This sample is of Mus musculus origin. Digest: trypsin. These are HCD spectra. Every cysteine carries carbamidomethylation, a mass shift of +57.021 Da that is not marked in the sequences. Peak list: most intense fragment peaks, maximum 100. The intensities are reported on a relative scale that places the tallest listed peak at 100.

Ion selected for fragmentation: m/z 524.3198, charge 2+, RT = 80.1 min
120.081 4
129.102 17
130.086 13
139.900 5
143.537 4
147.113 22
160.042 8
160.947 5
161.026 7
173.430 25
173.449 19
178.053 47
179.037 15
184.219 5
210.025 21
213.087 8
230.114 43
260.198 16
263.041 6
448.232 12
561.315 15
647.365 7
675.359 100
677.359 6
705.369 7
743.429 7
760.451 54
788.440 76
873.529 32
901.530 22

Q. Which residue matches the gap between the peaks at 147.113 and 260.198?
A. A residue mass of 113.084, that of leucine or isoleucine (L/I), matches the observed gap of 113.085.

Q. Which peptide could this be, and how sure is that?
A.
1. RSGFLNLIK (high, 99%)

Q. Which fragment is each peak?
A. immonium F (120.081); y1-H2O (129.102); y1-NH3 (130.086); y1 (147.113); y2 (260.198); b4 (448.232); b5 (561.315); a6 (647.365); b6 (675.359); a7 (760.451); b7 (788.440); y8-H2O (873.529); b8 (901.530)

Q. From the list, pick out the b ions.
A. b4, b5, b6, b7 and b8.

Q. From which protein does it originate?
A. F-actin-uncapping protein LRRC16A (Carmil1, Q6EDY6), residues 1069 to 1077.

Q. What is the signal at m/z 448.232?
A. The ion b4 accounts for m/z 448.232: the first 4 residues (RSGF), charge 1+.

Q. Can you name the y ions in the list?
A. y1 and y2.